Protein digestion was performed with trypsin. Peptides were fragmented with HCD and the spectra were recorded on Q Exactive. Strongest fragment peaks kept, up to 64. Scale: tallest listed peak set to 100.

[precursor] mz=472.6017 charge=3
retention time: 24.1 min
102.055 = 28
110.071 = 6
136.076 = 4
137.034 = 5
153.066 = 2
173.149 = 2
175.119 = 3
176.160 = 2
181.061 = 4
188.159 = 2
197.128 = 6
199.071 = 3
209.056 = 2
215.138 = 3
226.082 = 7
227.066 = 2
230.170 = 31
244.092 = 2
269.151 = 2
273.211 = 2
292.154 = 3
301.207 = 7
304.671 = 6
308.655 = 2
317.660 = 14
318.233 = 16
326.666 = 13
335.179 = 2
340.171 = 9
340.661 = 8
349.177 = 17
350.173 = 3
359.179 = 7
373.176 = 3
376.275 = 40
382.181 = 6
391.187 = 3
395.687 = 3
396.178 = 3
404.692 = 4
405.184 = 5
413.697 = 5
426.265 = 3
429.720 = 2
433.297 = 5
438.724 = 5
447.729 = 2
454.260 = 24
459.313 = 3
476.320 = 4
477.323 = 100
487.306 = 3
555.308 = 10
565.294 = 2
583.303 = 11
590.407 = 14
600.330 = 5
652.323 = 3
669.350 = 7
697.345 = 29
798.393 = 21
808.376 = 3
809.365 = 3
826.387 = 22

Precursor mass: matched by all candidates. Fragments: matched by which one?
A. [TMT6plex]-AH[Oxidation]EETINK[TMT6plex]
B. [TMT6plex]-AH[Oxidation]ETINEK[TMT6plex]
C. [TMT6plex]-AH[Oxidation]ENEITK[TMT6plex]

C, peptide [TMT6plex]-AH[Oxidation]ENEITK[TMT6plex]. Compare the matched b and y ions: 5 for A, 5 for B and 11 for C.

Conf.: fairly confident
Fragment matches: y1 +K[TMT6plex] 376.275, y2 +T 477.323, y3 +I 590.407, b1 +[TMT6plex]-A 301.207, b2 +H[Oxidation] 454.260, b3 +E 583.303, b3++ 292.154, b4 +N 697.345, b4++ 349.177, b5 +E 826.387, b5++ 413.697, y2-H2O 459.313, b3-H2O 565.294, b4-H2O++ 340.171, b4-NH3++ 340.661, b5-H2O 808.376, b5-NH3 809.365, b5-H2O++ 404.692, b5-NH3++ 405.184, a1 273.211, a2 426.265, a3 555.308, a4 669.350, a5 798.393, internal-IT-H2O 197.128, internal-IT 215.138, internal-EN-H2O 226.082, internal-EN 244.092, imm E 102.055, imm H 110.071, whole tag 230.170